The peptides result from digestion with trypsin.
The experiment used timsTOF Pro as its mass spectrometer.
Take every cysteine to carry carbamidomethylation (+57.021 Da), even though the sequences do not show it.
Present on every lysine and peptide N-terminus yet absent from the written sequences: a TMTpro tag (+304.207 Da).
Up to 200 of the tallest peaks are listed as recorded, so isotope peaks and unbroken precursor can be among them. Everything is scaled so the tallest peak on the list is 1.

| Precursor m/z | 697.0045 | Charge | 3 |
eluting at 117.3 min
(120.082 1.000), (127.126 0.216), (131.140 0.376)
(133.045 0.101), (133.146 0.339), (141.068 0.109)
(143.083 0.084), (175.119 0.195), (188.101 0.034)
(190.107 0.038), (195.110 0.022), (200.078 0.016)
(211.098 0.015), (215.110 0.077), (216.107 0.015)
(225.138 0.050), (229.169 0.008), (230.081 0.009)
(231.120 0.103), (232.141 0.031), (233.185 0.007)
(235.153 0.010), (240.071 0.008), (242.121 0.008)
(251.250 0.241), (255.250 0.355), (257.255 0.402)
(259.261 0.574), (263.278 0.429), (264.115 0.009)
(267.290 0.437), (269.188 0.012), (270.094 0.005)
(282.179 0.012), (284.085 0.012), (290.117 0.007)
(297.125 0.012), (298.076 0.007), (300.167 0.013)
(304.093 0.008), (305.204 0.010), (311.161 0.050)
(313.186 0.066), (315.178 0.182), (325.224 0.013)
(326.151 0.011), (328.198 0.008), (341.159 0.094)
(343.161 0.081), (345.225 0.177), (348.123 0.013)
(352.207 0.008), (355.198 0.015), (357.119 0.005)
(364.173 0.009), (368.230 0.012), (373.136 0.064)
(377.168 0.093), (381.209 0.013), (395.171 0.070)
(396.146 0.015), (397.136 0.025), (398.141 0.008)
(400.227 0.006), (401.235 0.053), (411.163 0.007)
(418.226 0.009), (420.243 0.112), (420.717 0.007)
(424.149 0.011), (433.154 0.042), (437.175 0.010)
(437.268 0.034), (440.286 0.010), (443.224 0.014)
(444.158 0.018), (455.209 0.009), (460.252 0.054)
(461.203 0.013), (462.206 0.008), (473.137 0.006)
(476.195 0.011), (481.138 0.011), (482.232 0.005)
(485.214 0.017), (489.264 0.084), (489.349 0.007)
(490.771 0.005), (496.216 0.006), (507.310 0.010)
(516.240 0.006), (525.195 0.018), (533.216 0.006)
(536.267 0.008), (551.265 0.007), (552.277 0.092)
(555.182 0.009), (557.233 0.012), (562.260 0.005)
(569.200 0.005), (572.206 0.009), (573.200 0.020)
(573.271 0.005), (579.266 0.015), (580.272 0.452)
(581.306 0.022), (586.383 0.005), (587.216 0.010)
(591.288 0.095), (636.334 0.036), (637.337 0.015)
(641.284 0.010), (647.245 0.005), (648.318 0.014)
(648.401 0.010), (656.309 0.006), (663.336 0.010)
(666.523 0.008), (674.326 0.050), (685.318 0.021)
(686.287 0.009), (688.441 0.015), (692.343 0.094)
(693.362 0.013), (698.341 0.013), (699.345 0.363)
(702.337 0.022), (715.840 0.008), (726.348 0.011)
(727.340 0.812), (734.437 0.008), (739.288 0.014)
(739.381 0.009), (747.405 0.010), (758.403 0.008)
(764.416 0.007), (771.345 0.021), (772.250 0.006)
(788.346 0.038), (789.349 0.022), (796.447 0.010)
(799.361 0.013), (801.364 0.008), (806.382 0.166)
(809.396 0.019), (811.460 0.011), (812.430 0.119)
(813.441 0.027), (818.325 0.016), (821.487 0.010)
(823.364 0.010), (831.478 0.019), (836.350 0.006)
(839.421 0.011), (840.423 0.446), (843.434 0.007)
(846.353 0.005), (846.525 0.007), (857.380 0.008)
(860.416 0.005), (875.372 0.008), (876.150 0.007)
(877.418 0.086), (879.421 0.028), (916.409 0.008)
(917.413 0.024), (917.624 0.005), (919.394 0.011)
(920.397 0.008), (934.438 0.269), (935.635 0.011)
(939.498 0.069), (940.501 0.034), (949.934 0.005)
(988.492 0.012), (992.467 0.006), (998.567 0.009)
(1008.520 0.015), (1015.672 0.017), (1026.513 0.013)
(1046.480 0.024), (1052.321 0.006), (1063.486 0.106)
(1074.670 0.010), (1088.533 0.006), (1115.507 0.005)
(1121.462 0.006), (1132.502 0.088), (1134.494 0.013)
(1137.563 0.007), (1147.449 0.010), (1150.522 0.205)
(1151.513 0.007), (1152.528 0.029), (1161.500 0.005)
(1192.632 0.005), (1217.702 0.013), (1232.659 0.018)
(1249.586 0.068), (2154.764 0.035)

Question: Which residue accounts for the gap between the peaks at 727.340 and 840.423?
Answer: The separation is 113.083, consistent with leucine or isoleucine (L/I) at residue mass 113.084.

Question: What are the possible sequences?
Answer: DCFIVSEGANTMDIGR - 0.99

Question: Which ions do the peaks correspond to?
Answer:
F immonium	120.082
b3	727.340
b2	580.272
b4	840.423
reporter	131.140
a3	699.345
reporter	133.146
y9	934.438
reporter	127.126
y11	1150.522
y1	175.119
y3	345.225
y7	806.382
a4	812.430
b1	420.243
y10	1063.486
y5	591.288
y6	692.343
a2	552.277
y11-H2O	1132.502
y8	877.418
y2-NH3	215.110
b5	939.498
y12	1249.586
y4	460.252
y6-H2O	674.326
b5 iso1	940.501
y2	232.141
y9-NH3	917.413
b6-H2O	1008.520
y4-NH3	443.224
b6	1026.513
internal-TMD	348.123
y3-NH3	328.198
b7-H2O	1137.563
b2-H2O	562.260

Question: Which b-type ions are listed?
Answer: b1, b2, b3, b4, b5 and b6.

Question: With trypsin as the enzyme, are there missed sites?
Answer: Missed sites: 0.

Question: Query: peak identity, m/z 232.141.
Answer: You are looking at y2 at m/z 232.141, which corresponds to the last 2 residues (GR), charge 1+.